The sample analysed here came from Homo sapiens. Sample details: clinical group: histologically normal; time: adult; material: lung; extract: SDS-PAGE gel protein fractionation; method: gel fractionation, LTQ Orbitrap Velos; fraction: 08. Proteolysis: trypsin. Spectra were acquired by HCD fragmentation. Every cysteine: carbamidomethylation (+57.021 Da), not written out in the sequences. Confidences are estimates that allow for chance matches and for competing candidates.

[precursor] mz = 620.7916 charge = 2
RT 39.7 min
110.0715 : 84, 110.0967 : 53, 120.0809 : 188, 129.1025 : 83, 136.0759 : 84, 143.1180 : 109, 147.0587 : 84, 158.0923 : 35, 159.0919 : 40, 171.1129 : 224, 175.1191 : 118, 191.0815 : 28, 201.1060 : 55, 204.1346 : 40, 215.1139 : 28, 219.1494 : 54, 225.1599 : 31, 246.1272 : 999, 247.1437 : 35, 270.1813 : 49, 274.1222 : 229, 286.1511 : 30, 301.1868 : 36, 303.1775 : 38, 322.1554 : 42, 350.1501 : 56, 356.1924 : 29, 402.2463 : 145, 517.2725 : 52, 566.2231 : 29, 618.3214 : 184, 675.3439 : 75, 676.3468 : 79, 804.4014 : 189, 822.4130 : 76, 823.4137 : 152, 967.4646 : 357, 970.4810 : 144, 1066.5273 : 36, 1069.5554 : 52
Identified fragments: 175.1191 is y1+ | 303.1775 is y3+ | 402.2463 is y4+ | 517.2725 is y5+ | 618.3214 is y6+ | 804.4014 is y7+ | 967.4646 is y8+ | 1066.5273 is y9+ | 274.1222 is b2+ | 158.0923 is y1-NH3+ | 215.1139 is y2-NH3+ | 286.1511 is y3-NH3+ | 147.0587 is a1+ | 246.1272 is a2+ | 143.1180 is internal VA-CO | 171.1129 is internal VA | 322.1554 is internal YW-CO | 350.1501 is internal YW | 566.2231 is internal YWTD | 136.0759 is imm Y | 159.0919 is imm W
Peptide call: (carb)-MVYWTDVAGR
Conf.: 99%
Competing matches: none found
Molecular formula: C55H81N15O16S
Calculated mass: 1239.5706 Da
Matched intensity: 70%
Bonds covered: 8 of 9
Measured neutral mass: 1239.569 Da